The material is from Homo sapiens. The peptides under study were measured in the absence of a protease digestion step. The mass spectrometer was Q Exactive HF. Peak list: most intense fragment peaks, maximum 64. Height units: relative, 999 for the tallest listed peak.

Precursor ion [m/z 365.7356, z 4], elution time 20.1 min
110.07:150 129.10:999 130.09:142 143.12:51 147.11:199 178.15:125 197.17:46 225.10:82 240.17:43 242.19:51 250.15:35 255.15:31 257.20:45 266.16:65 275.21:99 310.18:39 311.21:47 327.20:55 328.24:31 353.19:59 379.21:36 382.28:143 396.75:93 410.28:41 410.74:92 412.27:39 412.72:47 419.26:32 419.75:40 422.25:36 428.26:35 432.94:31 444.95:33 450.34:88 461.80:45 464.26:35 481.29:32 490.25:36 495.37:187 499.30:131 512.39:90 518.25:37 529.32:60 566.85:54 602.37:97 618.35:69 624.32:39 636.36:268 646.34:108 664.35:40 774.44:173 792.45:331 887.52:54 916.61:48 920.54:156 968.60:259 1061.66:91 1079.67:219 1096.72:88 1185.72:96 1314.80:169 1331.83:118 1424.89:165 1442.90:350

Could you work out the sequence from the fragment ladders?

The precursor at m/z 365.7356, charge 4+, has a neutral mass of 1458.913 Da.

Take water plus a proton (19.018) as the start and read the y series from the C-terminus:
y1 147.11: +128.09 = K
y2 275.21: +128.10 = K
y3 412.27: +137.06 = H
y4 499.30: +87.03 = S
y5 636.36: +137.06 = H
y 792.45: +156.09 = possibly R, or G + V
y 920.54: +128.09 = K
y 1331.83: +411.29 = residues not identified by this step
MH+ - last y ion: 128.09 = K

b ladder, read from the N-terminal end, beginning with a proton (1.007):
b2 257.20: +256.19 = tentatively K + K
b3 328.24: +71.04 = A
b 1185.72: +857.48 = residues not identified by this step
The last b ion falls 256.19 short of MH+ minus water, which corresponds to tentatively K + K

Joining the ladders at b 257.20 and y 1331.83: 128.10 = K
Joining the ladders at b 328.24 and y 920.54: 212.15 = possibly L/I + V

What the steps support is KKA[212.15 Da]K[156.09 Da]HSHKK; they leave the rest open.

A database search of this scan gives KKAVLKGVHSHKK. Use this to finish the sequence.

212.15: VL, 212.152 by calculation
156.09: GV, 156.090 by calculation
The peptide's calculated mass is 1458.915 Da.

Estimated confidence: confident, 99%
Identified fragments:
mz,ion
129.10,b2²⁺
792.45,y7
636.36,y5
147.11,y1
774.44,y7-H2O
1314.80,y12-NH3
920.54,y8
110.07,immonium H
130.09,y1-NH3
499.30,y4
1331.83,y12
275.21,y2
602.37,y11²⁺
1185.72,b11
225.10,internal HS
618.35,y5-H2O
266.16,internal HK
353.19,internal SHK
566.85,y10²⁺
242.19,internal LK
311.21,b3-NH3
257.20,b2
240.17,b2-NH3
410.28,b4-NH3
412.27,y3
422.25,internal KGVH
490.25,internal HSHK
250.15,y4²⁺
481.29,y4-H2O
328.24,b3